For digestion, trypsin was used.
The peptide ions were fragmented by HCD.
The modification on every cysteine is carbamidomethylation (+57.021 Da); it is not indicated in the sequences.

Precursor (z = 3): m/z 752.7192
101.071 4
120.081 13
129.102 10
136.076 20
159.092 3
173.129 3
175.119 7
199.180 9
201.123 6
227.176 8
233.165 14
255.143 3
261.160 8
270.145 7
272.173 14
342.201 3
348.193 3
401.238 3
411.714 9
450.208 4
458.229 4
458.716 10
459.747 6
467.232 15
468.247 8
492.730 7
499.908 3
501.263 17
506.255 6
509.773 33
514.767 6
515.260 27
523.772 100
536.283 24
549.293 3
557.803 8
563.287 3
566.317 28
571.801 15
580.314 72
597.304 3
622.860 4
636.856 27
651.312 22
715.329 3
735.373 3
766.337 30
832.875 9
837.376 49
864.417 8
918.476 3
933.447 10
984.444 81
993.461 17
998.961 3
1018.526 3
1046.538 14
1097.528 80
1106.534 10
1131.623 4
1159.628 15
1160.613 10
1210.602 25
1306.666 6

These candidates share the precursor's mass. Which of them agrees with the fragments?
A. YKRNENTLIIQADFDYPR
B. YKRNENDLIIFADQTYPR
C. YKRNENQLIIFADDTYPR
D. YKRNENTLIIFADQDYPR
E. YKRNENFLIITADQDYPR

Which one? C, YKRNENQLIIFADDTYPR.

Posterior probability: 99%
Fragment assignments: [(101.071, "immonium Q"), (120.081, "immonium F"), (136.076, "immonium Y"), (175.119, "y1"), (199.180, "internal LI-CO"), (227.176, "internal LI"), (233.165, "internal IF-CO"), (255.143, "y2-NH3"), (261.160, "internal IF"), (272.173, "y2"), (458.229, "b7-H2O++"), (458.716, "b7-NH3++"), (467.232, "b7++"), (492.730, "y8++"), (514.767, "b8-H2O++"), (515.260, "b8-NH3++"), (523.772, "b8++"), (536.283, "y4"), (571.801, "b9-NH3++"), (580.314, "b9++"), (636.856, "b10++"), (651.312, "y5"), (766.337, "y6"), (837.376, "y7"), (933.447, "b7"), (984.444, "y8"), (1046.538, "b8"), (1097.528, "y9"), (1131.623, "a9"), (1159.628, "b9"), (1210.602, "y10"), (1306.666, "y11-NH3")]